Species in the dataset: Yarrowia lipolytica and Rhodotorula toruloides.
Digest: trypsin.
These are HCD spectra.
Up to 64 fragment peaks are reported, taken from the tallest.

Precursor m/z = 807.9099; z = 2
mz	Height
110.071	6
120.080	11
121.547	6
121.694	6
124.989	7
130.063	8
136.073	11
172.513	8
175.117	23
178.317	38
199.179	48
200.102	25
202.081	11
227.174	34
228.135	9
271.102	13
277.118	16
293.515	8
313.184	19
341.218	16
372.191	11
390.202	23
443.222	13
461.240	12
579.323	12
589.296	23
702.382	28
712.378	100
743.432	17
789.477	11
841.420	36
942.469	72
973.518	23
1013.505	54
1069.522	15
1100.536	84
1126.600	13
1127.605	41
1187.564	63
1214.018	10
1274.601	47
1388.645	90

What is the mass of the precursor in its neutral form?
Computed: 1613.805 Da. Method: (m/z − 1.00728) × 2.

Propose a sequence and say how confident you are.
1. ILNSSSATEPC(+125.05)LVR | 99%

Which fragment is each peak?
175.117  y1
199.179  a2
202.081  internal NS
227.174  b2
228.135  internal LN
341.218  b3
712.378  y5
841.420  y6
942.469  y7
1013.505  y8
1100.536  y9
1187.564  y10
1274.601  y11
1388.645  y12

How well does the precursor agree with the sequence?
A theoretical m/z of 807.9114 puts the error at -1.9 ppm.

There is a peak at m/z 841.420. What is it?
The m/z 841.420 peak is y6, meaning the last 6 residues (EPCLVR), charge 1+.